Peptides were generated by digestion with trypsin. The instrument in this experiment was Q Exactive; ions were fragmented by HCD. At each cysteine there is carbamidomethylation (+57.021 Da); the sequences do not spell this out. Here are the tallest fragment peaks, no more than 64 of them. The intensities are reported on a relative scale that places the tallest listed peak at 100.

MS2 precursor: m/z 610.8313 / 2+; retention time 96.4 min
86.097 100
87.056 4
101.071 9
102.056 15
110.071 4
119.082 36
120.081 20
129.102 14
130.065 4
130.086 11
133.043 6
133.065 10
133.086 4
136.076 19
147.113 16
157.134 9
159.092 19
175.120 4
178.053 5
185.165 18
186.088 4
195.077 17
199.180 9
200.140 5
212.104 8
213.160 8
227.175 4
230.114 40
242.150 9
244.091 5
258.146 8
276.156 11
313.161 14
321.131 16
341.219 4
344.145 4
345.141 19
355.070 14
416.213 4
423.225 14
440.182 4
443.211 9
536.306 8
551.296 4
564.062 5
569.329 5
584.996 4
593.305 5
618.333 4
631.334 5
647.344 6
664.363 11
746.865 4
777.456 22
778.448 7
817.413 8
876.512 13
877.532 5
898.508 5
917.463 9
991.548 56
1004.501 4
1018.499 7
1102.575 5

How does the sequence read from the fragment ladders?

Precursor at m/z 610.8313 and 2+, hence neutral mass 1219.648 Da.

y series | from C-terminus | start H2O + H+ (19.018):
y1 147.113: +128.095 = K
y2 276.156: +129.043 = E
y3 423.225: +147.069 = F
y4 536.306: +113.081 = L/I
y5 664.363: +128.057 = Q
y6 777.456: +113.093 = L/I
y7 876.512: +99.056 = V
y8 991.548: +115.036 = D
Remaining mass between the last y ion and MH+: 229.11 = maybe Q + T; order not shown

b series, reading in from the N-terminus, initial value a proton (1.007):
b2 230.114: +229.107 = maybe Q + T; order not shown
b3 345.141: +115.027 = D

Together the steps give <229.107>DVLQLFEK, with each open stretch written as its mass. Mass does not tell L from I, so L stands for either.

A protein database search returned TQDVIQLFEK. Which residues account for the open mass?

Gap 229.107 -> TQ (229.106)
The peptide's calculated mass is 1219.645 Da.

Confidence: 99%
Fragment ions: y1 = 147.113; y2 = 276.156; y3 = 423.225; y4 = 536.306; y5 = 664.363; y6 = 777.456; y7 = 876.512; y8 = 991.548; b2 = 230.114; b3 = 345.141; y1-H2O = 129.102; y1-NH3 = 130.086; y2-H2O = 258.146; y5-NH3 = 647.344; y9-NH3 = 1102.575; y9-H2O²⁺ = 551.296; b2-H2O = 212.104; internal VI-CO = 185.165; internal VI = 213.160; internal IQ = 242.150; internal VIQ = 341.219; L/I immonium = 86.097; Q immonium = 101.071; E immonium = 102.056; F immonium = 120.081